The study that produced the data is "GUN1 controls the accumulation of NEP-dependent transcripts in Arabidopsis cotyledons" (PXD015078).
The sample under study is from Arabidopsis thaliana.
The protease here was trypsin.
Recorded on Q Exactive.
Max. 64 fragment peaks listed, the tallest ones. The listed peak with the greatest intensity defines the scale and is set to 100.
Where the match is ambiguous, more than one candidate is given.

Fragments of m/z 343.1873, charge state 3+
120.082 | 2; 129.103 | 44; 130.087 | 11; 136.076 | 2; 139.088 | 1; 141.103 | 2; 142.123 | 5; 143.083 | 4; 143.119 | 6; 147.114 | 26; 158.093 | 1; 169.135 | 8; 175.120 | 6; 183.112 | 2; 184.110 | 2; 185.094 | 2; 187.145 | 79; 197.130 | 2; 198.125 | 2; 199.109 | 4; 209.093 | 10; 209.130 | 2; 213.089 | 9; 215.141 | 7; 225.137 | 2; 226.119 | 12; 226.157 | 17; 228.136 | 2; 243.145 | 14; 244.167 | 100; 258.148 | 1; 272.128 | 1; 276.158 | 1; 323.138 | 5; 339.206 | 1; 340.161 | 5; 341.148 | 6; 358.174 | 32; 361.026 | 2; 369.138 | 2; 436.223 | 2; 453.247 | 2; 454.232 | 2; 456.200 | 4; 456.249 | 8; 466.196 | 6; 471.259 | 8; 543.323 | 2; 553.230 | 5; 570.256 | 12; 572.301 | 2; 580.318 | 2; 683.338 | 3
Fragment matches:
m/z 147.114: y1 +K
m/z 244.167: y2 +P
m/z 456.249: y4 +PD
m/z 215.141: b2 +TL
m/z 129.103: y1-H2O
m/z 130.087: y1-NH3
m/z 226.157: y2-H2O
m/z 197.130: b2-H2O
m/z 187.145: a2
m/z 185.094: int. DP-CO
m/z 213.089: int. DP
m/z 228.136: int. LN
m/z 243.145: int. NK
m/z 358.174: int. NKD
m/z 471.259: int. LNKD
Peptide call: TLNKDPDPK
Conf.: fairly confident, 95%
Elemental formula: C44H74N12O16; Theoretical neutral mass: 1026.5346 Da; Precursor mass error: +5.3 ppm; Matched intensity: 73%; Measured neutral mass: 1026.540 Da; Order taken from the database: T1-L2, N3-D5, P6-D7